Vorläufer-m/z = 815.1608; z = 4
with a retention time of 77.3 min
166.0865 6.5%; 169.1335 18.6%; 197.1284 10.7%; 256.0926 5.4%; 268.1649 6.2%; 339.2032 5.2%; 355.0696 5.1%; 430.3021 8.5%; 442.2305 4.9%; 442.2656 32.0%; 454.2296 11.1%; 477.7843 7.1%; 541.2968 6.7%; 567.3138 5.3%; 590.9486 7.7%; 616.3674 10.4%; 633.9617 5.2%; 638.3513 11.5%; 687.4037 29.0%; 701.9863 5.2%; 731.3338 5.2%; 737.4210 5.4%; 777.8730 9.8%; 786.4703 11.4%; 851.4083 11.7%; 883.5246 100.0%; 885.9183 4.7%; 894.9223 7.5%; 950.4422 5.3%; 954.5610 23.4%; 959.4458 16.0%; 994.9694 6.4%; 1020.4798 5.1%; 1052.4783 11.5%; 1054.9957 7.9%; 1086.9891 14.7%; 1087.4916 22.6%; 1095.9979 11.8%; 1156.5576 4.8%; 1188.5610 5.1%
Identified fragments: 430.30 y4; 616.37 y6; 687.40 y7; 786.47 y8; 883.52 y9; 442.27 y9++; 954.56 y10; 477.78 y10++; 777.87 b14++; 851.41 b15++; 894.92 b16++; 959.45 b17++; 994.97 b18++; 1052.48 b19++; 701.99 b19+++; 1096.00 b20++; 885.92 b16-H2O++; 950.44 b17-H2O++; 1086.99 b20-H2O++; 169.13 int(PV-CO); 197.13 int(PV); 268.16 int(APV); 339.20 int(APVA); 454.23 int(PVAAD); 567.31 int(PVAADL); 1087.49 b20-H2O++ M+1
Peptide: VM(ox)VM(ox)SHLGRPEEGVFSEADSLAPVAADLAVK
Match probability: 90%
Modified residues: oxidation on M2 and oxidation on M4
Elemental formula: C141H229N37O47S2
Precursor mass error: +1.0 ppm
Organism: Candidatus Thiodictyon
Precursor neutral mass: 3256.614 Da
Residues the ladder does not order: V1-V14, A26-D27, L28-K31

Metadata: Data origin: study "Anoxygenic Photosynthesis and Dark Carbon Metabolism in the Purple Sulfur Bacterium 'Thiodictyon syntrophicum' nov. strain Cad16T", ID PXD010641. The sample comes from Candidatus Thiodictyon syntrophicum str. Cad16. Purple sulfur bacterium str. Cad16T cultures were incubated in dialysis bags in the Lake Cadagno chemocline for three months. Samples were taken during day (light) and night (dark) to compare the proteome by label-free quantitative proteomics. Recorded for this sample: strain: Cad16T; genome: GCA_002813775.1; material: cells from in situ dialysis bag culture; medium: autotrophic Pfennig's medium II; setting: Lake Cadagno chemocline, in situ. The proteins were cleaved with trypsin. MS2 spectra: HCD, acquired on Q Exactive.